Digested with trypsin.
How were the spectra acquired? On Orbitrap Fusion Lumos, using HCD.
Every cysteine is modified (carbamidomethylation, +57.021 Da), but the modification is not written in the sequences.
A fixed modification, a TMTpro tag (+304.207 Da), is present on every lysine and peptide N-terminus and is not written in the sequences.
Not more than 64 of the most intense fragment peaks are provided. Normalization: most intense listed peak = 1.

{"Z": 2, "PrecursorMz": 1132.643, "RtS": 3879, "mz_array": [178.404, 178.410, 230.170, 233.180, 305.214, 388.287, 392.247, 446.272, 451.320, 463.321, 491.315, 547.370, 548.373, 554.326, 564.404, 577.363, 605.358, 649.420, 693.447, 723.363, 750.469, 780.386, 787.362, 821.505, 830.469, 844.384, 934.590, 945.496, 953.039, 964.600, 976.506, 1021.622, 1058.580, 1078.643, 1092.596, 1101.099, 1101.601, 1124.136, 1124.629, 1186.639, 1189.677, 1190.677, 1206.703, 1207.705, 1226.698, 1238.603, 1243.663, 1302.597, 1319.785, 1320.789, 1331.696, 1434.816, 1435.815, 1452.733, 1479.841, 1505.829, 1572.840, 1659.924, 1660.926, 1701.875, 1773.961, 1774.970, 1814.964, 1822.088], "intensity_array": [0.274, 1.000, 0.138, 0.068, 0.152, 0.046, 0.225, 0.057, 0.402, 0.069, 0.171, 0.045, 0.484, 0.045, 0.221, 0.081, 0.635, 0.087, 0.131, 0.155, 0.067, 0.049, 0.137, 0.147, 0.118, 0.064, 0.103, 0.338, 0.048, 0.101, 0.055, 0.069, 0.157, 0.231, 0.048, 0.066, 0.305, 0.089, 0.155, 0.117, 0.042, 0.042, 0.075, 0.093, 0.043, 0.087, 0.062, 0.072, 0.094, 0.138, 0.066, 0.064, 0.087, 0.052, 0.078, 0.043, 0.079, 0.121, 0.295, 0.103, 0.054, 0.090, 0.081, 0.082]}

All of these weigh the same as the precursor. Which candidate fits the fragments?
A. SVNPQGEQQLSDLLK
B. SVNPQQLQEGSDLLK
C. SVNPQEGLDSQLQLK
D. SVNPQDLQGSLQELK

D, that is, SVNPQDLQGSLQELK.

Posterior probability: 99%
Peak identities:
- 451.32: y1+
- 564.40: y2+
- 693.45: y3+
- 821.51: y4+
- 934.59: y5+
- 1021.62: y6+
- 1078.64: y7+
- 1206.70: y8+
- 1319.79: y9+
- 1434.82: y10+
- 1659.92: y12+
- 1773.96: y13+
- 392.25: b1+
- 491.32: b2+
- 605.36: b3+
- 830.47: b5+
- 945.50: b6+
- 1058.58: b7+
- 1186.64: b8+
- 1243.66: b9+
- 1189.68: y8-NH3+
- 463.32: a2+
- 577.36: a3+
- 1124.14: precursor-NH3++
- 305.21: tag ion
- 1124.63: precursor-NH3++ M+1
- 1190.68: y8-NH3+ M+1
- 1207.71: y8+ M+1
- 1320.79: y9+ M+1
- 1435.82: y10+ M+1
- 1774.97: y13+ M+1